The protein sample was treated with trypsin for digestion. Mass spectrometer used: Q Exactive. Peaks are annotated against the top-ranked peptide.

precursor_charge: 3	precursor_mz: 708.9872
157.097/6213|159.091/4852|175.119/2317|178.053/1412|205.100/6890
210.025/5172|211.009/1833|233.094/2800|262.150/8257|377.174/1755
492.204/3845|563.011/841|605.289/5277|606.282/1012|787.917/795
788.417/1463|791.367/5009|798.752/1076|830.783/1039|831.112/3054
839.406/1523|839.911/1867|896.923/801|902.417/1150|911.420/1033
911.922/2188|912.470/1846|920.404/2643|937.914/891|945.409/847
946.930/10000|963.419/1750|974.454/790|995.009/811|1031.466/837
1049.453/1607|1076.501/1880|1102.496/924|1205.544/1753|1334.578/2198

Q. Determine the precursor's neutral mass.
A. The calculation (m/z − 1.00728) × 3 returns 2123.940 Da.

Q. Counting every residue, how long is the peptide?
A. 18 residues in total.

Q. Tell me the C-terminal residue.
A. Residue: arginine (R).

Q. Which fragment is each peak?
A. y1 +R (175.12), y2 +S (262.15), y3 +D (377.17), y4 +D (492.20), y5 +I (605.29), y6 +W (791.37), y7 +E (920.40), y8 +E (1049.45), y15²⁺ (911.42), y16²⁺ +A (946.93), b2 +TM (233.09), b9 (963.42), b10 +L (1076.50), b11 +E (1205.54), b12 +E (1334.58), b9-H2O (945.41), a2 (205.10), W immonium (159.09), y15²⁺ isotope (911.92)

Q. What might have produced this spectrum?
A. TMASAREESLEEWIDDSR
Estimated probability: 0.99